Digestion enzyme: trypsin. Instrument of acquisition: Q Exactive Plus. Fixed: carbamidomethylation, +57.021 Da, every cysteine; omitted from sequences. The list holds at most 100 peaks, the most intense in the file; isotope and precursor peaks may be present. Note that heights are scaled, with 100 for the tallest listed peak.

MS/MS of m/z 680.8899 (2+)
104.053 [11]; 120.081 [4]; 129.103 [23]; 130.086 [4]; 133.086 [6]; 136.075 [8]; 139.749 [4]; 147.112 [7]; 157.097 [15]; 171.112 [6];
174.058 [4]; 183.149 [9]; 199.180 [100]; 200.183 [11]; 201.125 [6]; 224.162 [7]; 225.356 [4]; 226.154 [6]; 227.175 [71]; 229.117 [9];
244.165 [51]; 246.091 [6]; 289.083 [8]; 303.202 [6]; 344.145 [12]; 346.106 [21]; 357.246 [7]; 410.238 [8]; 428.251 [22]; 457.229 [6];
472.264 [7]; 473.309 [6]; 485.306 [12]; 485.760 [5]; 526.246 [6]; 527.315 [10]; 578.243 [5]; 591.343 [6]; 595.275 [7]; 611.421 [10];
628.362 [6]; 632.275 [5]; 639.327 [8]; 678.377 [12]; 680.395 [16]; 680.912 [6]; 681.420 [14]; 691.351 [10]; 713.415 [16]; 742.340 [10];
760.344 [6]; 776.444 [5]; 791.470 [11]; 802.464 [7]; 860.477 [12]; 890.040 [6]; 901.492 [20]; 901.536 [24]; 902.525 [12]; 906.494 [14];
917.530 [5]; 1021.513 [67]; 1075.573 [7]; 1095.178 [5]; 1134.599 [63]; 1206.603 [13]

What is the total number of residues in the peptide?
12 residues.

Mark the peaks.
mz,ion
120.081,F immonium
129.103,y1-H2O
130.086,y1-NH3
147.112,y1
199.180,a2
200.183,a2 M+1
226.154,y2-H2O
227.175,b2
229.117,internal ID
244.165,y2
344.145,internal IDD
357.246,y3
457.229,internal LIDD
591.343,y5
678.377,y6
791.470,y7
906.494,y8
1021.513,y9
1134.599,y10

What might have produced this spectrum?
LLIDDLSFSIPK
Chance of being right: 0.99

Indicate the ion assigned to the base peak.
Peak m/z 199.180 -> a2: the first 2 residues (LL), charge 1+, minus CO.

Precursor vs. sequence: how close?
That is an error of +0.2 ppm, since the calculated m/z is 680.8898.

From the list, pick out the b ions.
b2.